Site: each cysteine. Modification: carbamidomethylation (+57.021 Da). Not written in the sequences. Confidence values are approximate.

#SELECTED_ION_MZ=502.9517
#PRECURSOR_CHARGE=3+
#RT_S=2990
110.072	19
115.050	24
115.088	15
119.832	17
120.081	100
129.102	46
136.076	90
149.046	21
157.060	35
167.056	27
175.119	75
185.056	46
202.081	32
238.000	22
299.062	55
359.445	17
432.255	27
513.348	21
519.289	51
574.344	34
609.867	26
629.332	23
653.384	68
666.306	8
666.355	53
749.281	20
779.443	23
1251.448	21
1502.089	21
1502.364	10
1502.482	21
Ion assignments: imm. F (120.081) | y_1 (175.119) | b_2-NH3 (185.056) | b_2 (202.081) | y_4 (432.255) | y_5 (519.289) | y_10^2 (574.344) | y_11^2 (609.867) | b_6 (629.332) | y_12^2 (653.384) | y_6 (666.355) | y_7 (779.443)
Best candidate: SNSALRVLFSGSLR [99%]
Formula: C65H111N21O20
Error: +1.2 ppm
Matched intensity: 52%
Cleavages seen: 9 of 13
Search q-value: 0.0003
From protein: Collagen triple helix repeat-containing protein 1 (Cthrc1, Q8CG08)
Position in protein: 135-148
Neutral mass: 1505.833 Da
Order not fixed by the main ion series: S1-N2, L5-R6, G11-L13

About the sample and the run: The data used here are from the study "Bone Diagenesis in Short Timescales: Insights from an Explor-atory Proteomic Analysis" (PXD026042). The biological material was derived from Rattus rattus. Recorded for this sample: material: limb bone; extract: acid-insoluble guanidine hydrochloride extract. The peptides result from digestion with trypsin. Source instrument: Q Exactive HF.